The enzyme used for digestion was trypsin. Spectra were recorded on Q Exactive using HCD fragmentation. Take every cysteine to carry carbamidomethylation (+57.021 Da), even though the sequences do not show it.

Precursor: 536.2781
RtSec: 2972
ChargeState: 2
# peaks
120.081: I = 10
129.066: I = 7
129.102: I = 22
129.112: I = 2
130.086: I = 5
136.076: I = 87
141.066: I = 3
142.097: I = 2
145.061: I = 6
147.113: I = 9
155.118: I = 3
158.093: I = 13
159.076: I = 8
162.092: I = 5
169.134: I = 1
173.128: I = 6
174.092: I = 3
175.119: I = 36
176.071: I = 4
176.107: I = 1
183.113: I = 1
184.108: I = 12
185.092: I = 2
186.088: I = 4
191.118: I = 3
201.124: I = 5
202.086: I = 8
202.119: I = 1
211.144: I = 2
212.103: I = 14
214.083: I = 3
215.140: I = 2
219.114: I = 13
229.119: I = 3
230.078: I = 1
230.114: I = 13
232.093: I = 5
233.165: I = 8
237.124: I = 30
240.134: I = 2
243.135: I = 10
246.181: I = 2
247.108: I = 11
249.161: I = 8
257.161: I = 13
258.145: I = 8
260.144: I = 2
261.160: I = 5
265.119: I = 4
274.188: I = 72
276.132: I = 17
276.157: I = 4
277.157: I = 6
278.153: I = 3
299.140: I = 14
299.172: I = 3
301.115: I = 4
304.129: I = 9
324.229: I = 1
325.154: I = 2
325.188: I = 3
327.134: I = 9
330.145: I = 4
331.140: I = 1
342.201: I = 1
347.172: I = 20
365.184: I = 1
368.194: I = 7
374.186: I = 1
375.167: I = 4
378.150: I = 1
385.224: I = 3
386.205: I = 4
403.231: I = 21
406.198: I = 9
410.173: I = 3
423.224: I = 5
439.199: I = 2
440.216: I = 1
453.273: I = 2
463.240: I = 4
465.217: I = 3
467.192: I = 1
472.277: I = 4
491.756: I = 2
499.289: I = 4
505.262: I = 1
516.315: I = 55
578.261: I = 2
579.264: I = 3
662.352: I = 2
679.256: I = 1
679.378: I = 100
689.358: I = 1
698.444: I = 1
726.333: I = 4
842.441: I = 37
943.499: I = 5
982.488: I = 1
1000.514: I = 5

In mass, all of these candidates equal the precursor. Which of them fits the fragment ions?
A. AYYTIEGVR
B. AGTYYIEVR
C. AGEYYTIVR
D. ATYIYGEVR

B. Matched b and y ions stand at 3 for A, 9 for B, 5 for C and 4 for D.

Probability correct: 99%
Fragment annotation: b2 (129.066), imm(Y) (136.076), GT-H2O internal (141.066), y1-NH3 (158.093), GT internal (159.076), y1 (175.119), EV-CO internal (201.124), a3 (202.119), b3-H2O (212.103), IE-CO internal (215.140), EV internal (229.119), b3 (230.114), TY-CO internal (237.124), IE internal (243.135), TY-H2O internal (247.108), YI-CO internal (249.161), y2-NH3 (257.161), TY internal (265.119), y2 (274.188), YI internal (277.157), YY-CO internal (299.140), YY internal (327.134), IEV internal (342.201), b4-H2O (375.167), y3-H2O (385.224), y3-NH3 (386.205), y3 (403.231), YIE internal (406.198), YYI internal (440.216), y7-H2O^2 (463.240), y8-H2O^2 (491.756), y4-NH3 (499.289), y4 (516.315), y5-NH3 (662.352), y5 (679.378), y6 (842.441), y8 (1000.514)